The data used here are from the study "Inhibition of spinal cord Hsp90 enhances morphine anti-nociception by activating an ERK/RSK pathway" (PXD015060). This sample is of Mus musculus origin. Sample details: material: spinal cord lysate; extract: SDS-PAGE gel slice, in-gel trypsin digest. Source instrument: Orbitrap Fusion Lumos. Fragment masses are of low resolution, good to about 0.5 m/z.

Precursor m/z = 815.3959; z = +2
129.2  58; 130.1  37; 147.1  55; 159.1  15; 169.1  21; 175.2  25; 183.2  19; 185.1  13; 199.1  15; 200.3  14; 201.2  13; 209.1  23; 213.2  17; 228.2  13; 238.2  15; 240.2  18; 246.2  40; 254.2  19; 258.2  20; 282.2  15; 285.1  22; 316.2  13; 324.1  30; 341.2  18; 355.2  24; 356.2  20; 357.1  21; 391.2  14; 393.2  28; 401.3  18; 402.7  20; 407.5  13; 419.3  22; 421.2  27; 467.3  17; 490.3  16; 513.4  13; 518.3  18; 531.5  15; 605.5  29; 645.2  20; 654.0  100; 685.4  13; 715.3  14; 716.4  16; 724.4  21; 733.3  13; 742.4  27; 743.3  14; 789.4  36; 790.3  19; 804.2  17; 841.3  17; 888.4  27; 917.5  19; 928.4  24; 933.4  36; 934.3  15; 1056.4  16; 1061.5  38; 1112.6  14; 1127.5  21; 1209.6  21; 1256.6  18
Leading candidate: [Ammonia-loss]-QPDPPSHVSQAEQVK
Match probability: 0.99
Modifications: ammonia loss on the N-terminus
Theoretical neutral mass: 1628.7794 Da
Precursor mass error: -1.4 ppm
Bond coverage: 13 of 14
Organism: Mus musculus
Order not shown by the fragments: Q1-P2
Fragment annotation: 129.2: y1-H2O | 147.1: y1 | 209.1: b2 | 228.2: y2-H2O | 246.2: y2 | 324.1: b3 | 393.2: a4 | 421.2: b4 | 490.3: a5 | 513.4: y9²⁺ | 518.3: b5 | 605.5: y11²⁺ | 654.0: y12²⁺ | 685.4: y6-NH3 | 724.4: b7-H2O | 742.4: b7 | 743.3: b7 isotope | 789.4: y7 | 790.3: y7 isotope | 841.3: b8 | 888.4: y8 | 928.4: b9 | 1056.4: b10 | 1112.6: y10 | 1127.5: b11 | 1209.6: y11 | 1256.6: b12